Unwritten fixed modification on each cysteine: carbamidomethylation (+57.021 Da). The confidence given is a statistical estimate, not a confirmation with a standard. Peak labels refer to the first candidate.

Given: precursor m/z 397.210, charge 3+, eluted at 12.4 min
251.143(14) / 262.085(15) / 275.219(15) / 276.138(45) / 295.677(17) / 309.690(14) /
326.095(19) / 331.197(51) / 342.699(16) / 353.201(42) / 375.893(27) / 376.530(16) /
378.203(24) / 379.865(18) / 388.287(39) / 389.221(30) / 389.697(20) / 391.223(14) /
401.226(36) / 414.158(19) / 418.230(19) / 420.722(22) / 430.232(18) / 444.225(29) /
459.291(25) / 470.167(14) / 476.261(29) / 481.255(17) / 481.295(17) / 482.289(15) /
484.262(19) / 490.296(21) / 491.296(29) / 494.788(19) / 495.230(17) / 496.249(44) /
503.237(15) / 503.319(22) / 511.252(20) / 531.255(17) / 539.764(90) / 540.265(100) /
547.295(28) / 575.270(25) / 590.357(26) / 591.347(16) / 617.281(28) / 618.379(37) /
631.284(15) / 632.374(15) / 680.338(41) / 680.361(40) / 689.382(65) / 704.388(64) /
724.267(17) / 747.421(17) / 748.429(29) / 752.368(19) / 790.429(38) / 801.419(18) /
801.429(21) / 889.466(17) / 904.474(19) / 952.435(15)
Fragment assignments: y3 +LKK (388.287); y4 +D (503.319); y5 +S (590.357); y5++ (295.677); y7 +GG (704.388); y8 +P (801.429); y8++ (401.226)
ID: M[Oxidation]QLPGGSDLKK
How sure: 90%
Modifications: oxidation on M1; Monoisotopic mass: 1188.6173 Da; Explained intensity: 13%; Bonds covered: 5 of 10; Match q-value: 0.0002

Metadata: The sample comes from Flavobacterium sp. F52. Whole-cell proteomics of Flavobacterium strains grown on xyloglucan versus glucose as sole carbon source to identify the machinery for xyloglucan utilisation. Triplicate cultures were compared by label-free quantification, revealing an induced polysaccharide utilisation locus (XyGUL). Conditions of this sample: material: whole cells; medium: minimal A medium with glucose. Proteins were proteolysed with trypsin. Instrument of acquisition: Orbitrap Fusion.